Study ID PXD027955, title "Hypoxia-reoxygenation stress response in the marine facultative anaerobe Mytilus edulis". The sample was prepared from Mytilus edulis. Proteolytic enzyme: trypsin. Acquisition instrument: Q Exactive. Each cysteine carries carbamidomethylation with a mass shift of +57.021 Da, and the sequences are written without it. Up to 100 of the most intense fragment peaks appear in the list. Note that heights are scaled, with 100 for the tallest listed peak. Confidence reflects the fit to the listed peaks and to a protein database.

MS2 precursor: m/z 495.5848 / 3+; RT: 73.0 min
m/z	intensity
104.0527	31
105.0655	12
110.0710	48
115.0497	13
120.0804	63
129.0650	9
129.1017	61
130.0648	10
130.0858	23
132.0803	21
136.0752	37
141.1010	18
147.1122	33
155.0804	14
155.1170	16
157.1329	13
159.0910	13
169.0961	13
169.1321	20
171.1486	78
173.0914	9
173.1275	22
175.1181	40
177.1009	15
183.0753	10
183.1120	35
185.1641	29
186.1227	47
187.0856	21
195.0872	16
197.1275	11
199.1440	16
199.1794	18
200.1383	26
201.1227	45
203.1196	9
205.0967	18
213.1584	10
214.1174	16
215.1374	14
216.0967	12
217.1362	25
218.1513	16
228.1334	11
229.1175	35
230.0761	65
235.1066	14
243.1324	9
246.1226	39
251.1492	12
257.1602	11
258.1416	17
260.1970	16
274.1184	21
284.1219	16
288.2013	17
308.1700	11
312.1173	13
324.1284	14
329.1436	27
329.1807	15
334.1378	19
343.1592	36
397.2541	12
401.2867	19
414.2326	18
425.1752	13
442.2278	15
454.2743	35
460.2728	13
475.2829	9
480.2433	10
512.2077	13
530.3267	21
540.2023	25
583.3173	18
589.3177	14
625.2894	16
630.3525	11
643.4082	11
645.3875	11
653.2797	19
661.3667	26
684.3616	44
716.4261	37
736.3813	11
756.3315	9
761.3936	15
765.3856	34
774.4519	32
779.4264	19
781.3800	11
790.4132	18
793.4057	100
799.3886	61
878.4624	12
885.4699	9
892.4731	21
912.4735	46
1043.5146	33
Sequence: LDNVMLDTEGHIK
Conf.: 0.99
Alternatives: none found
Precursor error: -1.0 ppm
Share of listed intensity explained: 30%
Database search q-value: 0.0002
From protein: protein kinase C (MEDL_52738, A0A8S3U3G8)
Residues: 412-424
Stretches of unproven order: L1-D2
Identified fragments:
- 147.1122: y1
- 260.1970: y2
- 397.2541: y3
- 454.2743: y4
- 583.3173: y5
- 684.3616: y6
- 799.3886: y7
- 912.4735: y8
- 1043.5146: y9
- 229.1175: b2
- 343.1592: b3
- 442.2278: b4
- 129.1017: y1-H2O
- 130.0858: y1-NH3
- 781.3800: y7-H2O
- 201.1227: a2
- 414.2326: a4
- 308.1700: internal GHI
- 324.1284: internal EGH
- 329.1436: internal DNV
- 425.1752: internal TEGH
- 104.0527: immonium M
- 110.0710: immonium H